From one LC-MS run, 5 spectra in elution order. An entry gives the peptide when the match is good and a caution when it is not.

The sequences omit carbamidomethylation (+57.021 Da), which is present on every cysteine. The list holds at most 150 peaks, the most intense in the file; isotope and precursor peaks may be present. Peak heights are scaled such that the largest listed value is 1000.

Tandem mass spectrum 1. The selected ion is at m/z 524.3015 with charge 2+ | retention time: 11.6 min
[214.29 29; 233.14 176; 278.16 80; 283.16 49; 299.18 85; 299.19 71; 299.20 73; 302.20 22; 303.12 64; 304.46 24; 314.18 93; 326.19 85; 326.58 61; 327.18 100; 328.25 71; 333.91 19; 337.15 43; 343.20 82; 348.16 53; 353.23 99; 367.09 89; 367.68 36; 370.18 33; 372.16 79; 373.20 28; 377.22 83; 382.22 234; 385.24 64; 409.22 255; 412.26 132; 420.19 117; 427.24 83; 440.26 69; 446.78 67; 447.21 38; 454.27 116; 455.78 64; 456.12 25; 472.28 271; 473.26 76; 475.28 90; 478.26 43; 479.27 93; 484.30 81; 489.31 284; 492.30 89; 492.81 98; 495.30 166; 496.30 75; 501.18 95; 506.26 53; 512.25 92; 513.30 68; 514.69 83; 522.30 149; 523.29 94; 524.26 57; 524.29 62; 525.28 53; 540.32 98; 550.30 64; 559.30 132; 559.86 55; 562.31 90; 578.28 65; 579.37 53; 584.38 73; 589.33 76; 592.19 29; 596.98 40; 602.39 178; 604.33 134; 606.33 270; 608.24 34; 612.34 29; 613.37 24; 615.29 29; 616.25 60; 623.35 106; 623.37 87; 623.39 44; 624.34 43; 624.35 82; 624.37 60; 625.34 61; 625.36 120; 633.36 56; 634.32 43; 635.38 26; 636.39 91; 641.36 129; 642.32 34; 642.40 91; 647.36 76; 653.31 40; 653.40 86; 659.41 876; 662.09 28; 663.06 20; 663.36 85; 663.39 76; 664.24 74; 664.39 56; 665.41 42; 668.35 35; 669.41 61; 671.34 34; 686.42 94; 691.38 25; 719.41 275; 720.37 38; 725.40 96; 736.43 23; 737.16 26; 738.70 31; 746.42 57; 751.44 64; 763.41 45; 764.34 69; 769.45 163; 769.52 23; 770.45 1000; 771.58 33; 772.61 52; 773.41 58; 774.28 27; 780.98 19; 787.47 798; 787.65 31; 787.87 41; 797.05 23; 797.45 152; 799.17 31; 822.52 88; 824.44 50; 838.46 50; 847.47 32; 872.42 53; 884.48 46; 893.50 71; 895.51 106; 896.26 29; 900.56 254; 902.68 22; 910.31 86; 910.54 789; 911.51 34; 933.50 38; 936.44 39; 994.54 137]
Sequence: M[Oxidation]IQGIQITK 90%
Molecular formula: C45H82N12O14S | Theoretical neutral mass: 1046.5794 Da | Precursor error: +8.6 ppm | Explained intensity: 32%
Peaks accounted for:
- 343.20: QIT internal
- 372.16: b3-NH3
- 385.24: y7-H2O 2+
- 412.26: IQGI internal
- 472.28: y4-NH3
- 489.31: y4
- 492.30: p-CH4SO 2+
- 492.81: p-CH4SO 2+ 13C
- 559.30: b5
- 584.38: y5-H2O
- 602.39: y5
- 623.35: b6-CH4SO
- 659.41: y6
- 769.45: y7-H2O
- 770.45: y7-NH3
- 787.47: y7
- 900.56: y8

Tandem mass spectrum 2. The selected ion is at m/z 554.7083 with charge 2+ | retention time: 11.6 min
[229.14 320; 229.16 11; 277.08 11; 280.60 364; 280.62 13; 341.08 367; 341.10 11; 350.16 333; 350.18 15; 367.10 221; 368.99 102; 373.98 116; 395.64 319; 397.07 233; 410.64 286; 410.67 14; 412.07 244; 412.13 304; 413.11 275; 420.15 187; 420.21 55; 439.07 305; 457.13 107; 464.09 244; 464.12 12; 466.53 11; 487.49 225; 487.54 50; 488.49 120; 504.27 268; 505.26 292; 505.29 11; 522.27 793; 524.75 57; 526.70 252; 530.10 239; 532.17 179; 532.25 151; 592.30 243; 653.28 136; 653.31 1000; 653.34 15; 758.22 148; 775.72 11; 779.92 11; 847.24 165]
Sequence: no reliable match

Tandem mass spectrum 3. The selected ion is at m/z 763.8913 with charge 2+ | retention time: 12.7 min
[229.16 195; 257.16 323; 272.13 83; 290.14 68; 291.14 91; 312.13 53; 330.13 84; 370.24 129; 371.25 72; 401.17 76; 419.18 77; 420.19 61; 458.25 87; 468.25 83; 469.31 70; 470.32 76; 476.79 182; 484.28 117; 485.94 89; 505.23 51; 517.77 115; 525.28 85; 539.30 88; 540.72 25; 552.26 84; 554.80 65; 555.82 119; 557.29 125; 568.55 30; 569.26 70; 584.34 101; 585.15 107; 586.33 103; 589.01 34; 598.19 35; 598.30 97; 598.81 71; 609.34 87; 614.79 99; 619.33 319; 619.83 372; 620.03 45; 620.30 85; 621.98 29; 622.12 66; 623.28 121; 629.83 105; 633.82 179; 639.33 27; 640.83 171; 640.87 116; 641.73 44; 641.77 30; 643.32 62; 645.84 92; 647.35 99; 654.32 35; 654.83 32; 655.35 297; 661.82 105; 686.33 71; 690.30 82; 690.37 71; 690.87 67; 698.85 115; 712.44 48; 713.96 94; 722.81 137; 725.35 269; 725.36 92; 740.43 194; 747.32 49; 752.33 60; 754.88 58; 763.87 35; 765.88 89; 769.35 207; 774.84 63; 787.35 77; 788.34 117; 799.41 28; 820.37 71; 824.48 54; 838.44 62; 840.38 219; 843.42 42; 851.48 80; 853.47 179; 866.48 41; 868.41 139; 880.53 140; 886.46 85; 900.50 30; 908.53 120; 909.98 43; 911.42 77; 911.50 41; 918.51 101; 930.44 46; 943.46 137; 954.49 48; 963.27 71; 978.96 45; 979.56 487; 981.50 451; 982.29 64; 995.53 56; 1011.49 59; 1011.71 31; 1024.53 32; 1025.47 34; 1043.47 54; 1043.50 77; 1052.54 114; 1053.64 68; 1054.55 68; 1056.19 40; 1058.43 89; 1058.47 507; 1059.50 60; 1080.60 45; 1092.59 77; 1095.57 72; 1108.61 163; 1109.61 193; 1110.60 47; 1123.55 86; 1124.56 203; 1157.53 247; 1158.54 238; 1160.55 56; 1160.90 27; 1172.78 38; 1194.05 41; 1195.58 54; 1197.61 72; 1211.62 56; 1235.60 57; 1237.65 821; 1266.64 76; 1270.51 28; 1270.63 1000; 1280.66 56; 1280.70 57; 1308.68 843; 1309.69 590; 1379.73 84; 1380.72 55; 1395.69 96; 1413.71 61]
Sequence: unknown

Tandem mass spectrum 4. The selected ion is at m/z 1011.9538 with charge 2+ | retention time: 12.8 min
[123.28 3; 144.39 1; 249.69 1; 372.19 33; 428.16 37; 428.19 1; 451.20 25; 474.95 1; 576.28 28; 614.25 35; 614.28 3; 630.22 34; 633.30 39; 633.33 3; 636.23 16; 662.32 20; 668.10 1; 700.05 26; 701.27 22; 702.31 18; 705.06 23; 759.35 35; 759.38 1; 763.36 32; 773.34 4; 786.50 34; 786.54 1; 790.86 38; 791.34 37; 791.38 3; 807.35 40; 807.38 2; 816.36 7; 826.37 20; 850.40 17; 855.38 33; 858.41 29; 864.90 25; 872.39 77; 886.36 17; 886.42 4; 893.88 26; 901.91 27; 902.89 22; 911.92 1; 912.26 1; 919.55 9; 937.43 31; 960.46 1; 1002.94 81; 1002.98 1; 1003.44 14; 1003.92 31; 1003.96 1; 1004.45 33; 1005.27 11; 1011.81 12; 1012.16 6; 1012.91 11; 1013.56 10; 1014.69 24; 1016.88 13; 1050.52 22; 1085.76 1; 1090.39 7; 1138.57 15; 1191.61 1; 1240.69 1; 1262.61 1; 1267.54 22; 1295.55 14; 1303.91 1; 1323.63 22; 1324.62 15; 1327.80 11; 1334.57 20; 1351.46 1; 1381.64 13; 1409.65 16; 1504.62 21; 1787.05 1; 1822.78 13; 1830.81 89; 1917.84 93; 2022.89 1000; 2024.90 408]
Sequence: none found

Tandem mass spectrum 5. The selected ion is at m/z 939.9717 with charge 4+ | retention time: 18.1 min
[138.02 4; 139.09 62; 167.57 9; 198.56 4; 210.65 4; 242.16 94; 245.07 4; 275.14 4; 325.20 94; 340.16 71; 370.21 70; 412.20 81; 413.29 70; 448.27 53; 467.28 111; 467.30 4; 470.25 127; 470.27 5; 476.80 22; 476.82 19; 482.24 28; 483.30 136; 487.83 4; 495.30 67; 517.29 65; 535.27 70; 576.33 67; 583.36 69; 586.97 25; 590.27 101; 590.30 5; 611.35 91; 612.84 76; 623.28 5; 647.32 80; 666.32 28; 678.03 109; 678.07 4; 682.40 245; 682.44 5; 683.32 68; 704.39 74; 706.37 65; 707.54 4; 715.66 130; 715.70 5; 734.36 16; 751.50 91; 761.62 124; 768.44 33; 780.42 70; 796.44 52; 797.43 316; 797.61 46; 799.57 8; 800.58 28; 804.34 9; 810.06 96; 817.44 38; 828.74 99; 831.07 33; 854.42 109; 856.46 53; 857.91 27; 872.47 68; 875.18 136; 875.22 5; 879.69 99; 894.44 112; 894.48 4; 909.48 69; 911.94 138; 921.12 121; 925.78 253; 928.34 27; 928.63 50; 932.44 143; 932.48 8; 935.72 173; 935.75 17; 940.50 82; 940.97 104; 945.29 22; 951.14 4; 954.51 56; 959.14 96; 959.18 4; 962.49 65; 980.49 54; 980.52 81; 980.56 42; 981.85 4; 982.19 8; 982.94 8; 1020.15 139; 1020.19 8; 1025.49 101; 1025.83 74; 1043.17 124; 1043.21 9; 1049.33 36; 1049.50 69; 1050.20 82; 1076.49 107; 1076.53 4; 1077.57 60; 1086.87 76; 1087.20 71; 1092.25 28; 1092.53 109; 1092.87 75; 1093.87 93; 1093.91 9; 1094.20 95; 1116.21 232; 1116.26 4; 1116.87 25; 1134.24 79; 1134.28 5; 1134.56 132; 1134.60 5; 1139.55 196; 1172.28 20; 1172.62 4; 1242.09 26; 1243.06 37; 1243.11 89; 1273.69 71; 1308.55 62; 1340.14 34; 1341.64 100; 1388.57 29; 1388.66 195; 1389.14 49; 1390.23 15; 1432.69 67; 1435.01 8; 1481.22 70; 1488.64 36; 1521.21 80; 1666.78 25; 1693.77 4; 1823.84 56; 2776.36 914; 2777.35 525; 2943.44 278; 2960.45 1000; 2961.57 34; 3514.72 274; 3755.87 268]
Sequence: unassigned

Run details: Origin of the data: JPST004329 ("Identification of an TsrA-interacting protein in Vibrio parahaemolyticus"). Conditions of this sample: organism: Vibrio parahaemolyticus; strain: RIMD2210633. The digest was prepared with trypsin.